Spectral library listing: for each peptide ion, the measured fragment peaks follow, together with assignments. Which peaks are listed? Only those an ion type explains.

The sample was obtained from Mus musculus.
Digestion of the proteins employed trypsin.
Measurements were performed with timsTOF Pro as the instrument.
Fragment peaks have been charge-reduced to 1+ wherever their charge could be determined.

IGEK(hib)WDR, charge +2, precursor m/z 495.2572
290.147/108(y2) 476.229/535(y3) 486.253/132(parent-H2O++)
514.285/472(b4) 690.359/337(y4) 819.402/1025(y5)
876.423/4370(y6) 989.508/10000(parent)
Assignment confidence: 0.90